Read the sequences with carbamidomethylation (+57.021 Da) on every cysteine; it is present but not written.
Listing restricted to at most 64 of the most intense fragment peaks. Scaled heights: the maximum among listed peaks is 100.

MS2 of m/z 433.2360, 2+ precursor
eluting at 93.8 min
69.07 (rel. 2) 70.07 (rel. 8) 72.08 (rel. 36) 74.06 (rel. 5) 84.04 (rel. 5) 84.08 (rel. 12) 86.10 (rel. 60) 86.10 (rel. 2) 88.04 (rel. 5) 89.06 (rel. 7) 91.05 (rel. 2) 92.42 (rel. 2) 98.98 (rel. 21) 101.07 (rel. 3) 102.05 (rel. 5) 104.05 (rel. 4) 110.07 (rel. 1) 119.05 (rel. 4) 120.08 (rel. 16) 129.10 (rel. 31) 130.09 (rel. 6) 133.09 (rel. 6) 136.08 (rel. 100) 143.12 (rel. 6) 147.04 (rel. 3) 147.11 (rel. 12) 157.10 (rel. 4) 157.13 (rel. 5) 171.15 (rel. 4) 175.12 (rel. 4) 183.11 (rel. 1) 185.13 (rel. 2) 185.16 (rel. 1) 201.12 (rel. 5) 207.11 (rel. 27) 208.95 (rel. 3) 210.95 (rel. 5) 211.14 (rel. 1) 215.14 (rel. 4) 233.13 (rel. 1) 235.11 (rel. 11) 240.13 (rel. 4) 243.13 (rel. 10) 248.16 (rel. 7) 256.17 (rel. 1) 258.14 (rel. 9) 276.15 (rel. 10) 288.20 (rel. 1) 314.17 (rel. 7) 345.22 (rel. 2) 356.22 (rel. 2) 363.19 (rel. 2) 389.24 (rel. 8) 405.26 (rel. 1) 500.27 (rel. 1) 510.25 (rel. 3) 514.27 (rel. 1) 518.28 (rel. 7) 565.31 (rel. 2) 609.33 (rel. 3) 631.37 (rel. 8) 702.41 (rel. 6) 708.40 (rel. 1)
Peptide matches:
- YAIEIEK	very strong, 98%
Mods: none
Formula: C40H64N8O13
Theoretical neutral mass: 864.4593 Da
Intensity explained: 64%
Assignments:
69.07 (rel. 2)(unknown) 70.07 (rel. 8)(unknown) 72.08 (rel. 36)(unknown) 74.06 (rel. 5)(unknown) 84.04 (rel. 5)(E-H2O immonium) 84.08 (rel. 12)(K-NH3 immonium) 86.10 (rel. 60)(L/I immonium) 86.10 (rel. 2)(unknown) 88.04 (rel. 5)(unknown) 89.06 (rel. 7)(unknown) 91.05 (rel. 2)(unknown) 92.42 (rel. 2)(unknown) 98.98 (rel. 21)(unknown) 101.07 (rel. 3)(unknown) 102.05 (rel. 5)(E immonium) 104.05 (rel. 4)(unknown) 110.07 (rel. 1)(unknown) 119.05 (rel. 4)(unknown) 120.08 (rel. 16)(unknown) 129.10 (rel. 31)(y1-H2O) 130.09 (rel. 6)(y1-NH3) 133.09 (rel. 6)(unknown) 136.08 (rel. 100)(Y immonium) 143.12 (rel. 6)(unknown) 147.04 (rel. 3)(unknown) 147.11 (rel. 12)(y1) 157.10 (rel. 4)(unknown) 157.13 (rel. 5)(int AI-CO) 171.15 (rel. 4)(unknown) 175.12 (rel. 4)(unknown) 183.11 (rel. 1)(unknown) 185.13 (rel. 2)(int AI) 185.16 (rel. 1)(unknown) 201.12 (rel. 5)(unknown) 207.11 (rel. 27)(a2) 208.95 (rel. 3)(unknown) 210.95 (rel. 5)(unknown) 211.14 (rel. 1)(unknown) 215.14 (rel. 4)(int IE-CO) 233.13 (rel. 1)(unknown) 235.11 (rel. 11)(b2) 240.13 (rel. 4)(unknown) 243.13 (rel. 10)(int IE) 248.16 (rel. 7)(unknown) 256.17 (rel. 1)(unknown) 258.14 (rel. 9)(y2-H2O) 276.15 (rel. 10)(y2) 288.20 (rel. 1)(unknown) 314.17 (rel. 7)(int AIE) 345.22 (rel. 2)(unknown) 356.22 (rel. 2)(int IEI) 363.19 (rel. 2)(unknown) 389.24 (rel. 8)(y3) 405.26 (rel. 1)(unknown) 500.27 (rel. 1)(y4-H2O) 510.25 (rel. 3)(unknown) 514.27 (rel. 1)(unknown) 518.28 (rel. 7)(y4) 565.31 (rel. 2)(unknown) 609.33 (rel. 3)(unknown) 631.37 (rel. 8)(y5) 702.41 (rel. 6)(y6) 708.40 (rel. 1)(unknown)
Apparently also in the isolation window: GVVVFDTK (2+), giving 157.10 -> b2, 248.16 -> y2, 256.17 -> b3, 363.19 -> y3, 510.25 -> y4, 609.33 -> y5

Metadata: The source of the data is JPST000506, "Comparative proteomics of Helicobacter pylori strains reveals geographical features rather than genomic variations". Experimental condition: organism: Helicobacter pylori. The sample was digested using trypsin.